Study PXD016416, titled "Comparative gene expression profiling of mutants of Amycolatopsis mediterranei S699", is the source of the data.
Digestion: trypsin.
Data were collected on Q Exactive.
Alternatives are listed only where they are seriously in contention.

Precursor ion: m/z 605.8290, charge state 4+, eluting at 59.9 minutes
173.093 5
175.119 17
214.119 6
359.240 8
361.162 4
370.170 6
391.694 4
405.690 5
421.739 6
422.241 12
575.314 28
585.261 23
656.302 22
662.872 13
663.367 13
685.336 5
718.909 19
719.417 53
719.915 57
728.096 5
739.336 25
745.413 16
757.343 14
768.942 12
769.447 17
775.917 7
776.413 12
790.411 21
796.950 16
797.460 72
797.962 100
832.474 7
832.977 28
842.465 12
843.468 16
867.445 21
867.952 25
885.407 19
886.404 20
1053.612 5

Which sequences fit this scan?
DRTPDATAGVLDRPIPGISEAIR
P(correct): 0.99
Alternative assignments: none

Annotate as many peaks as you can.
{"175.119": "y1", "359.240": "y3", "370.170": "b7-H2O²⁺", "405.690": "b8-H2O²⁺", "421.739": "y8²⁺", "575.314": "y5", "585.261": "b5", "656.302": "b6", "718.909": "y13²⁺", "739.336": "b7-H2O", "745.413": "y7", "757.343": "b7", "796.950": "y15²⁺", "832.474": "y16²⁺", "842.465": "y8", "885.407": "b9", "886.404": "b9 iso1"}